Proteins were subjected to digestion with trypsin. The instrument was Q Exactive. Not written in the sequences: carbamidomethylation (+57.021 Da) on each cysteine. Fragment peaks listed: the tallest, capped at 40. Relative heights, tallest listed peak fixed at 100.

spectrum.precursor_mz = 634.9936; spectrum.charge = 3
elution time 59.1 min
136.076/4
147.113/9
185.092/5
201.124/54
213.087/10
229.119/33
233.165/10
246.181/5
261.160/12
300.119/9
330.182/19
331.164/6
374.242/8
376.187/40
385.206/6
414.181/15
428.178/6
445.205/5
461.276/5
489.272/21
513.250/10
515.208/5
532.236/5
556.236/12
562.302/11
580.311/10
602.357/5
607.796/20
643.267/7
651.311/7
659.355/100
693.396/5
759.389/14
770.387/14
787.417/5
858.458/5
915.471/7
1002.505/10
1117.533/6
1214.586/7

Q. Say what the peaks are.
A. y1 147.113, y2 246.181, y3 374.242, y5 562.302, y6 659.355, y6²⁺ 330.182, y7 787.417, y8 858.458, y9 915.471, y10 1002.505, y11 1117.533, y12 1214.586, y12²⁺ 607.796, y13²⁺ 651.311, b2 229.119, b3 376.187, b4 489.272, b5 602.357, y7-NH3 770.387, a2 201.124, a4 461.276, internal SP 185.092, internal PD 213.087, internal IF-CO 233.165, internal IF 261.160, internal SPD 300.119, internal QPGM 414.181, internal PDSGA 428.178, internal PGMQV 513.250, internal PDSGAQ 556.236

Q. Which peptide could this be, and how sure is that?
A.
  DIFLLSPDSGAQPGMQVK 99%

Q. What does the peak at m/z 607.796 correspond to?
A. The ion at m/z 607.796 is y12²⁺, corresponding to the last 12 residues (PDSGAQPGMQVK), charge 2+.